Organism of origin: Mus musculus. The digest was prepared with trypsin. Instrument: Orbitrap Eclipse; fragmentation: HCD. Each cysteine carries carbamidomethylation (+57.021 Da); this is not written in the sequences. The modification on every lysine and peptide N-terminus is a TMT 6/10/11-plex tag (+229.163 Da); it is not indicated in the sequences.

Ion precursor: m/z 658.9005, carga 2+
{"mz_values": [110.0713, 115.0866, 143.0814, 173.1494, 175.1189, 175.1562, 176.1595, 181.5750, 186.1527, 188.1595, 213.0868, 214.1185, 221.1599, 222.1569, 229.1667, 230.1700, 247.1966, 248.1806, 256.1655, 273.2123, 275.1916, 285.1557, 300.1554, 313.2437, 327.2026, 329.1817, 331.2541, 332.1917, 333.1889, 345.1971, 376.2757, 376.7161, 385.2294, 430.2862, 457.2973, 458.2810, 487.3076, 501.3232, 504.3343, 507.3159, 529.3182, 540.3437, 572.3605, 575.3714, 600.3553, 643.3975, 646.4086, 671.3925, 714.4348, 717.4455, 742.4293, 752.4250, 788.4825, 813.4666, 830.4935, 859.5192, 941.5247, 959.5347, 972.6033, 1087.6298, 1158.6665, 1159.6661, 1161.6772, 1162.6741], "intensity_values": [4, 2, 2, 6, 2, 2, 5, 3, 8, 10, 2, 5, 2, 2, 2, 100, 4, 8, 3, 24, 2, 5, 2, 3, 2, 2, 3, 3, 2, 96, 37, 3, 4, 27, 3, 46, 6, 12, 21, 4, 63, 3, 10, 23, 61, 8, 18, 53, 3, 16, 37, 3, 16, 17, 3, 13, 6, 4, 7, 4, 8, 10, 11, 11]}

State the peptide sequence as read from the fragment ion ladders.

A neutral mass of 1315.786 Da follows from the precursor at m/z 658.9005 with charge 2+.

y ladder, starting at 19.018 for water plus a proton, read from the C-terminus:
y1 376.2757: +357.2579 = K(+229.16)
y2 504.3343: +128.0586 = Q
y3 575.3714: +71.0371 = A
y4 646.4086: +71.0372 = A
y5 717.4455: +71.0369 = A
y6 788.4825: +71.0370 = A
y7 859.5192: +71.0367 = A
y8 972.6033: +113.0841 = L/I
The gap from the last y ion to the whole peptide (MH+) is 344.19, which corresponds to D with the terminal +229.16

For the b series, read from the N-terminus and start from a proton (1.007):
b1 345.1971: +344.1898 = D with the terminal +229.16
b2 458.2810: +113.0839 = L/I
b3 529.3182: +71.0372 = A
b4 600.3553: +71.0371 = A
b5 671.3925: +71.0372 = A
b6 742.4293: +71.0368 = A
b7 813.4666: +71.0373 = A
b8 941.5247: +128.0581 = Q
From the last b ion to the whole peptide (MH+, less water): 357.26 = K(+229.16)

Peptide matched to the spectrum: DLAAAAAQK, computed mass 1315.787 Da. Note that the steps do not separate L from I.

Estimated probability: 0.99
Interpreted peaks:
ion	m/z
int AA-CO	115.0866
int AA	143.0814
int AAA	214.1185
intact tag	230.1700
int LAA	256.1655
int AAAA	285.1557
int LAAA	327.2026
b1	345.1971
y1	376.2757
a2	430.2862
b2	458.2810
y2-NH3	487.3076
a3	501.3232
y2	504.3343
b3	529.3182
a4	572.3605
y3	575.3714
b4	600.3553
a5	643.3975
y4	646.4086
b5	671.3925
a6	714.4348
y5	717.4455
b6	742.4293
y6	788.4825
b7	813.4666
y7	859.5192
b8	941.5247
y8	972.6033